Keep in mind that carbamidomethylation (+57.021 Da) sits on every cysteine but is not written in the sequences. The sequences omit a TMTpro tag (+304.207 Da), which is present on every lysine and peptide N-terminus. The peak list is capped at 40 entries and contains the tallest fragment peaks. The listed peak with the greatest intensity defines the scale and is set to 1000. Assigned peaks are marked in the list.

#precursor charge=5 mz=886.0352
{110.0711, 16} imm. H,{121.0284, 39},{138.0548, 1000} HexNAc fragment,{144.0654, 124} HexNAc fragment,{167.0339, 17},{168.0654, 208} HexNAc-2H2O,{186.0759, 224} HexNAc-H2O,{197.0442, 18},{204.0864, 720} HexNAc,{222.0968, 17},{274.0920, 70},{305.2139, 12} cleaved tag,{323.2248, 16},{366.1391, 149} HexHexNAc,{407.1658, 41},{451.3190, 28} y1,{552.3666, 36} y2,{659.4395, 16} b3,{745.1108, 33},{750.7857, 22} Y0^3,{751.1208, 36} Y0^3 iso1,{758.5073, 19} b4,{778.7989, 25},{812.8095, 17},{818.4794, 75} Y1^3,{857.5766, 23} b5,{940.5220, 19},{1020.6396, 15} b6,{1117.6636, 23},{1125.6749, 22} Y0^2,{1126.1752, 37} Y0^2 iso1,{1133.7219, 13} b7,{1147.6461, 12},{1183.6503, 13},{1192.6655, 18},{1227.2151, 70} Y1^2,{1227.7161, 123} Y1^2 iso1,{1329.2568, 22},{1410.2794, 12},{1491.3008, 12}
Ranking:
* LLQVVYLHSNNITK with an N-glycan of about 2175 Da, composition not settled, taking the precursor as the M+1 isotope peak (90%)

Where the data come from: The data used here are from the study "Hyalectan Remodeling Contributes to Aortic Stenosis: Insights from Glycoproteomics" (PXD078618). The sample was obtained from Homo sapiens. Sample conditions: material: aortic valve leaflet; extract: guanidine HCl extract, glycopeptide enriched (HILIC-Z); multiplexed groups: control valve, noncalcified and calcified regions of diseased valve, pooled reference. Cleavage enzyme: trypsin. Fragmentation: HCD; instrument: Orbitrap Ascend.